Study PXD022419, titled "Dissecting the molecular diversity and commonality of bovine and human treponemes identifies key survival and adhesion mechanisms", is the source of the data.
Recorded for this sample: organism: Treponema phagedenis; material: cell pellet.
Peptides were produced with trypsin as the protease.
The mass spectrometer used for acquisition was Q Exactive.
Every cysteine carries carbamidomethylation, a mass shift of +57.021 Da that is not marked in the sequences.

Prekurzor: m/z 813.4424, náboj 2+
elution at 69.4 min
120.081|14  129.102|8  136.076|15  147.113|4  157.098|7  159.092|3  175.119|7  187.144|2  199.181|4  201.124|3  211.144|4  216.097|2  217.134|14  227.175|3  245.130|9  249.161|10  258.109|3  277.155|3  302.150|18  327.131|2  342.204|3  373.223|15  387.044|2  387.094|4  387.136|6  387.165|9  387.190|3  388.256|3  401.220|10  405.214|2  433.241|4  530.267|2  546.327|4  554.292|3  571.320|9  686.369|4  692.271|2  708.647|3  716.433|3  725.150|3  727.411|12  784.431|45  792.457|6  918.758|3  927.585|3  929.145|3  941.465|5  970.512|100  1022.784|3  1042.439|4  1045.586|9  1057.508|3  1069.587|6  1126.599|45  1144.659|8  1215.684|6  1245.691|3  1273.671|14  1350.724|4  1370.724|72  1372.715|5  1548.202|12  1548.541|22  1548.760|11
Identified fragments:
- y1 +R, 175.12
- y5, 571.32
- y7 +GV, 727.41
- y8 +G, 784.43
- y9 +W, 970.51
- y10 +V, 1069.59
- y11 +G, 1126.60
- y12 +F, 1273.67
- y13 +P, 1370.72
- b2 +GV, 157.10
- y5-NH3, 554.29
- a2, 129.10
- internal-PI, 211.14
- internal-PF-CO, 217.13
- internal-PF, 245.13
- internal-PFG, 302.15
- internal-VPFG, 401.22
- imm. F, 120.08
- imm. W, 159.09
First choice: GVVPFGVWGGVGPIER
Chance of being right: 99%
Mods: none
Calculated monoisotopic mass: 1624.8726 Da
Precursor error: -1.4 ppm
Share of listed intensity explained: 63%
Bond coverage: 10 of 15
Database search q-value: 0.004
Protein match: (R)-2-hydroxyglutaryl-CoA dehydratase subunit beta (hgdB, A0A0B7GRP3)
Location: 49-64
Observed mass: 1624.870 Da
Cleavage: one end was not made by the enzyme